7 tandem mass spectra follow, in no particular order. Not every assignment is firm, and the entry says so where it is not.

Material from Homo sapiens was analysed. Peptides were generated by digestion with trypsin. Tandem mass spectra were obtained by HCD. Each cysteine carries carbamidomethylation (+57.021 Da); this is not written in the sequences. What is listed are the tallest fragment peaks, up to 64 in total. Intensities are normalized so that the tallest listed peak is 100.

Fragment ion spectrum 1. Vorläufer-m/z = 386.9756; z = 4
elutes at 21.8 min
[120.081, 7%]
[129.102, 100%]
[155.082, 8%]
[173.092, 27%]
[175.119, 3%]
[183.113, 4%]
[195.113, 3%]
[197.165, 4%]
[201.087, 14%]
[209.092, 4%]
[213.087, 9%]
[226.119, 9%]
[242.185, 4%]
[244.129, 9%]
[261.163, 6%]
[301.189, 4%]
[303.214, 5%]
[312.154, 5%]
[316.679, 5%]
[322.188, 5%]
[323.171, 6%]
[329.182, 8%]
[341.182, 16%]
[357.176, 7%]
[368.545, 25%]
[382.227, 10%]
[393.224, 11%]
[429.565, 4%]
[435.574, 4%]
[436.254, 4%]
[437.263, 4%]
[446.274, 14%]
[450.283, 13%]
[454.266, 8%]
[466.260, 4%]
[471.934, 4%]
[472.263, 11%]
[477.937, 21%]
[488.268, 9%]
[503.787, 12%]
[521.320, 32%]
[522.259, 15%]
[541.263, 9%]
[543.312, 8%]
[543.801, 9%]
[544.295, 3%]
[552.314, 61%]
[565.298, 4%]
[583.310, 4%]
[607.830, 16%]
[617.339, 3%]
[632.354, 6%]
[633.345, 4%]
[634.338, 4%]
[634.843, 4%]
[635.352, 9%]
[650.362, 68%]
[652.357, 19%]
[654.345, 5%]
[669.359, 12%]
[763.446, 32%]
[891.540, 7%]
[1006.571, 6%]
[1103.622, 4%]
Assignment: no reliable match

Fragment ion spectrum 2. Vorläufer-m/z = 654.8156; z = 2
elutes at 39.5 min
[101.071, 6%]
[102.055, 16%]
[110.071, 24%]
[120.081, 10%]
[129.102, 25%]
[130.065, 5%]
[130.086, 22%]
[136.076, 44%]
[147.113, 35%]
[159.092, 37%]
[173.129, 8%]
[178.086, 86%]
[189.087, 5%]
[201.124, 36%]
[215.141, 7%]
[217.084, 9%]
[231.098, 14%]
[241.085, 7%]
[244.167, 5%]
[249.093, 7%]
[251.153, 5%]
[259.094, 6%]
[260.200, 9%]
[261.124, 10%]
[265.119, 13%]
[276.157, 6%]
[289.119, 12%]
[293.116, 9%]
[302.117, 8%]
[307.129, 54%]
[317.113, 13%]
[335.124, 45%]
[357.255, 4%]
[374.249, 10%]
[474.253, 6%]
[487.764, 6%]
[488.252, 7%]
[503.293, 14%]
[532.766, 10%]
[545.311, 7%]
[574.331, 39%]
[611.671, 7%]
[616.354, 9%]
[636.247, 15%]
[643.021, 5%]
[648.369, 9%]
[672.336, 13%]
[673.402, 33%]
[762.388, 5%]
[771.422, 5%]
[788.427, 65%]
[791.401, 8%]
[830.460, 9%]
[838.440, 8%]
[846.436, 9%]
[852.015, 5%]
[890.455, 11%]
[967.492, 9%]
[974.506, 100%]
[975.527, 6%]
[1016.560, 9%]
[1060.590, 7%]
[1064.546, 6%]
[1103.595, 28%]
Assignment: [Acetyl]-YEWDVAEARK, 99%
Elemental formula: C59H85N15O19 | Bonds covered: 7 of 9 | From protein: Elongation factor 2 (EEF2, P13639) | Position in protein: 639-648 | Residues whose order the peaks leave open: Y1-E2, A8-R9
Identified fragments: {"102.06": "imm. E", "129.10": "y1-H2O", "130.09": "y1-NH3", "136.08": "imm. Y", "147.11": "y1", "159.09": "imm. W", "178.09": "a1", "307.13": "a2", "317.11": "b2-H2O", "335.12": "b2", "374.25": "y3", "503.29": "y4", "574.33": "y5", "673.40": "y6", "788.43": "y7", "974.51": "y8"}

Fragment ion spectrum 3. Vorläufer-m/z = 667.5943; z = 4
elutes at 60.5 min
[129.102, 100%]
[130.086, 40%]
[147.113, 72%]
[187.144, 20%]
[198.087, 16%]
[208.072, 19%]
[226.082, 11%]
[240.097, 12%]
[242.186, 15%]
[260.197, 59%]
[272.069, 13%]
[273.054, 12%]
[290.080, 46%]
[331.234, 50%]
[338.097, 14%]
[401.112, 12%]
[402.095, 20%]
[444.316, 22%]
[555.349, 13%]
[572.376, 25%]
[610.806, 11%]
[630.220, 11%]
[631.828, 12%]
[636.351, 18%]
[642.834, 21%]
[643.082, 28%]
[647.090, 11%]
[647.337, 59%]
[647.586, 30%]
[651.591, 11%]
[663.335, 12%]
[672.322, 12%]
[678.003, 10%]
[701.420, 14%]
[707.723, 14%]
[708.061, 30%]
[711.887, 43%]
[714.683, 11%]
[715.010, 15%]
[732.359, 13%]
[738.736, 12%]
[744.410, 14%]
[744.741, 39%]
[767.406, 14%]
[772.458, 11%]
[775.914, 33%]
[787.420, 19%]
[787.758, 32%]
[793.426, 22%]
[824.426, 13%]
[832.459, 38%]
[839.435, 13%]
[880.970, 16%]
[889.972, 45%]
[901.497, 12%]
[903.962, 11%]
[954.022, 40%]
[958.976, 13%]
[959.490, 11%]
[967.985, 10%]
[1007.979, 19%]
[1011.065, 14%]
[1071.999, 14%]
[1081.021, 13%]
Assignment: [Carbamyl]-N[Deamidated]MEQTIKDLQHRLDEAEQIALK, 65% / [Carbamyl]-NMEQTIKDLQHRLDEAEQIALK with an M+1 precursor, 30%
Identified fragments, taking the likeliest candidate: {"129.10": "y1-H2O", "130.09": "y1-NH3", "147.11": "y1", "242.19": "y2-H2O", "260.20": "y2", "272.07": "b2-H2O", "273.05": "b2-NH3", "290.08": "b2", "331.23": "y3", "401.11": "b3-H2O", "402.10": "b3-NH3", "444.32": "y4", "555.35": "y5-NH3", "572.38": "y5", "630.22": "b5-H2O", "636.35": "y16+++", "663.34": "p-NH3++++", "701.42": "y6", "707.72": "y18+++", "708.06": "y18+++ iso1", "711.89": "y12++", "767.41": "y13-NH3++", "772.46": "y7", "775.91": "y13++", "793.43": "y20+++", "832.46": "y14++", "880.97": "y15-H2O++", "889.97": "y15++", "901.50": "y8", "954.02": "y16++"}

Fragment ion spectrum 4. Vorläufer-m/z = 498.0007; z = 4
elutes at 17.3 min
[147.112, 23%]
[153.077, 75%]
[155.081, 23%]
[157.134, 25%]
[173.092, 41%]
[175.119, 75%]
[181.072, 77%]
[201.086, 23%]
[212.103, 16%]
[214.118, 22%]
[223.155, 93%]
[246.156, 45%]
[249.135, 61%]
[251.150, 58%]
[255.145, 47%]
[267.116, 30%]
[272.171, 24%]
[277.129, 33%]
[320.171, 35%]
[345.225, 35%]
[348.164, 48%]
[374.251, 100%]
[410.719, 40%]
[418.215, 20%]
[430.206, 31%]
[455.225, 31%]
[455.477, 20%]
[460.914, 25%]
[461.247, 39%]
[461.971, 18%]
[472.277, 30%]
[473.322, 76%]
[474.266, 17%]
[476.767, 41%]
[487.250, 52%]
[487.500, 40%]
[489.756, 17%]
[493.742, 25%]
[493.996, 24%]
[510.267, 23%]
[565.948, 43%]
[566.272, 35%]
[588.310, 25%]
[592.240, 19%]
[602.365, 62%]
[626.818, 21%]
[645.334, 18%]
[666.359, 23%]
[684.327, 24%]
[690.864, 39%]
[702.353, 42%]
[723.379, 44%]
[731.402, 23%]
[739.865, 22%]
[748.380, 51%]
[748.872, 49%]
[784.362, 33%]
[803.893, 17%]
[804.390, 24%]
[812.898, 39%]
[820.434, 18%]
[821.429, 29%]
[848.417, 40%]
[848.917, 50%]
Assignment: [Carbamyl]-HIAEDSDRKYEEVARK, 99%
Elemental formula: C83H133N27O30 | Bonds covered: 10 of 15 | From protein: Tropomyosin beta chain (TPM2, P07951) | Position in protein: 153-168 | Residues whose order the peaks leave open: S6-Y10, A14-R15
Identified fragments: {"147.11": "y1", "153.08": "a1", "181.07": "b1", "374.25": "y3", "460.91": "y11+++", "461.25": "y11+++ iso1", "473.32": "y4", "493.74": "p-NH3++++", "494.00": "p-NH3++++ iso1", "565.95": "y14+++", "602.37": "y5", "690.86": "y11++", "731.40": "y6", "739.87": "y12-NH3++", "748.38": "y12++", "803.89": "y13-H2O++", "804.39": "y13-NH3++", "812.90": "y13++", "848.42": "y14++", "848.92": "y14++ iso1"}

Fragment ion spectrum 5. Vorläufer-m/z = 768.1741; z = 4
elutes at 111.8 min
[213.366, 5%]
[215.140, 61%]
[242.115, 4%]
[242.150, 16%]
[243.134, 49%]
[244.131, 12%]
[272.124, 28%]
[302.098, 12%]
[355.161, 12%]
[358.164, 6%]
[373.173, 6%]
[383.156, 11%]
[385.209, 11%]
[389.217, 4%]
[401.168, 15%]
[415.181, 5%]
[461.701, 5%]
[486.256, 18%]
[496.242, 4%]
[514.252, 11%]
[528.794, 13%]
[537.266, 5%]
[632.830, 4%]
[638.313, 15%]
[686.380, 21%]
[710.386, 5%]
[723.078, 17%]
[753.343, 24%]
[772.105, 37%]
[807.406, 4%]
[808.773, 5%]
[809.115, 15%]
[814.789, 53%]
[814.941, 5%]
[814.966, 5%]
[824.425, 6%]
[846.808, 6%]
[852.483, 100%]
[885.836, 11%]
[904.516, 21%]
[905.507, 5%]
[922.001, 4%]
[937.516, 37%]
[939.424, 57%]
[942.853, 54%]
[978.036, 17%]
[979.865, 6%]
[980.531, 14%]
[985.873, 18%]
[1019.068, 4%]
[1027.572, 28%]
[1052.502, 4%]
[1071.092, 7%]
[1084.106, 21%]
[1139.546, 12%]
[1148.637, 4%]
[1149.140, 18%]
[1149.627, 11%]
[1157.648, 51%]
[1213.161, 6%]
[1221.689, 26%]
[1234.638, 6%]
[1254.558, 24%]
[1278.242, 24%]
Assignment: IEDGVLQFLVLLVAGRSSDRVDGPASNLK with an M+1 precursor, 90%
Elemental formula: C135H226N38O43 | Bonds covered: 12 of 28 | From protein: Collagen alpha-3(VI) chain (COL6A3, P12111) | Position in protein: 936-964 | Residues whose order the peaks leave open: L11-D19, R20-D22, G23-K29
Identified fragments: {"215.14": "a2", "242.15": "internal LQ", "243.13": "b2", "272.12": "internal DGV", "302.10": "internal EDG", "358.16": "b3", "385.21": "internal DGVL", "389.22": "internal LQF", "401.17": "internal EDGV", "415.18": "b4", "486.26": "a5", "496.24": "b5-H2O", "514.25": "b5", "528.79": "y10++", "686.38": "y7", "723.08": "y21+++", "772.11": "y22+++", "814.79": "y23+++", "852.48": "y24+++", "904.52": "y26+++", "942.85": "y27+++", "978.04": "y19++", "985.87": "y28+++", "1019.07": "y20-NH3++", "1027.57": "y20++", "1084.11": "y21++", "1148.64": "y22-H2O++", "1149.14": "y22-NH3++", "1157.65": "y22++", "1213.16": "y23-NH3++", "1221.69": "y23++", "1278.24": "y24++"}

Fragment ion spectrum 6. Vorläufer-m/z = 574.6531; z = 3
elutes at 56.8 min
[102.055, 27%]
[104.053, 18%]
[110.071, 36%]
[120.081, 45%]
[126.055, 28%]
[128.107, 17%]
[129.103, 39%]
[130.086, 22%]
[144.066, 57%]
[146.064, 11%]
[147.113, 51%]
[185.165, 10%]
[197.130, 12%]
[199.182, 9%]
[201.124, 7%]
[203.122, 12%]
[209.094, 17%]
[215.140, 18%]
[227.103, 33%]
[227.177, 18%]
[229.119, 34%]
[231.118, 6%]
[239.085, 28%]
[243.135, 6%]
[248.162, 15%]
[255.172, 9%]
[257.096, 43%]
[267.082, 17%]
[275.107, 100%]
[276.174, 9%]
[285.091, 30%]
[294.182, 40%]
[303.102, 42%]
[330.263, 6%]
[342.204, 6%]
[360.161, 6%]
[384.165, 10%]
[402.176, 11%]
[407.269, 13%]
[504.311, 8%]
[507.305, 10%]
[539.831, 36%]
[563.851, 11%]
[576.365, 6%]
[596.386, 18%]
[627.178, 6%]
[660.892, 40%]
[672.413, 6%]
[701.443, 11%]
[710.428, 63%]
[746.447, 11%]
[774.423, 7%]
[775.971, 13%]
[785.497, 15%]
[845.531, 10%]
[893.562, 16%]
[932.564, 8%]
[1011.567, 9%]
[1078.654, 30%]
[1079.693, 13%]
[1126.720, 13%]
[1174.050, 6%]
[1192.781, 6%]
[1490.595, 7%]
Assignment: [Acetyl]-EMVELPLRHPALFK, 90%
Elemental formula: C80H128N20O20S | Bonds covered: 6 of 13 | From protein: Transitional endoplasmic reticulum ATPase (VCP, P55072) | Position in protein: 218-231 | Residues whose order the peaks leave open: E1-M2, E4-L5, P6-A11
Identified fragments: {"102.06": "imm. E", "104.05": "imm. M", "110.07": "imm. H", "120.08": "imm. F", "129.10": "y1-H2O", "130.09": "y1-NH3", "144.07": "a1", "147.11": "y1", "201.12": "internal VE-CO", "203.12": "internal MV-CO", "215.14": "internal EL-CO", "229.12": "internal VE", "231.12": "internal MV", "243.14": "internal EL", "275.11": "a2", "276.17": "y2-H2O", "285.09": "b2-H2O", "294.18": "y2", "303.10": "b2", "342.20": "internal VEL", "360.16": "internal MVE", "407.27": "y3", "539.83": "y9++", "660.89": "y11++", "710.43": "y12++", "1078.65": "y9"}

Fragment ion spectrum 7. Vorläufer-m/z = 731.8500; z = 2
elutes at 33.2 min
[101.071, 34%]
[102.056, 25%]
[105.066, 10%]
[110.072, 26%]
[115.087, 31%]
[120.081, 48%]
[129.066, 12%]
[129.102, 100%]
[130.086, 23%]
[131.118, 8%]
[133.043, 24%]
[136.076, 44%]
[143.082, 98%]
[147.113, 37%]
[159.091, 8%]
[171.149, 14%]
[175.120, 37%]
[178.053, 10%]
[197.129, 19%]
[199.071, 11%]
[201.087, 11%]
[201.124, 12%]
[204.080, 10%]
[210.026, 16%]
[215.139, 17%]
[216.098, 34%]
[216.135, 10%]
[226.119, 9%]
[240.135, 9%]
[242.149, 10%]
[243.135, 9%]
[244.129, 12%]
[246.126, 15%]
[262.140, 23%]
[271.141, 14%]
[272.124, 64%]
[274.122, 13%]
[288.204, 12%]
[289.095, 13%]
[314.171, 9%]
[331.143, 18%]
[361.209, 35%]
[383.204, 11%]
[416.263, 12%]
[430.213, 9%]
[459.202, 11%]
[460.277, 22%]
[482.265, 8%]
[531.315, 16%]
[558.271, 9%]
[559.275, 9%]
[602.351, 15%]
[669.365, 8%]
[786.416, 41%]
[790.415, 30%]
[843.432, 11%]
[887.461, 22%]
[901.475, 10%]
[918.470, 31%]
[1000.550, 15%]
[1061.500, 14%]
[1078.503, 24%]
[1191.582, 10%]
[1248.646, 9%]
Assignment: AAQ[Deamidated]LCGAGMAAVVDK, 90%
Elemental formula: C60H103N17O21S2 | Bonds covered: 11 of 14 | From protein: Hexokinase-1 (HK1, P19367) | Position in protein: 830-844 | Residues whose order the peaks leave open: G6-A7, G8-M9
Identified fragments: {"115.09": "a2", "129.10": "y1-H2O", "130.09": "y1-NH3", "133.04": "imm. C(cam)", "143.08": "b2", "147.11": "y1", "242.15": "internal AAV", "244.13": "a3", "262.14": "y2", "272.12": "b3", "274.12": "internal MAA", "289.10": "internal CGA", "314.17": "internal AQ[Deamidated]L", "331.14": "internal LCG", "361.21": "y3", "460.28": "y4", "531.32": "y5", "602.35": "y6", "790.42": "y8", "843.43": "y9-H2O", "918.47": "y10", "1078.50": "y11", "1191.58": "y12"}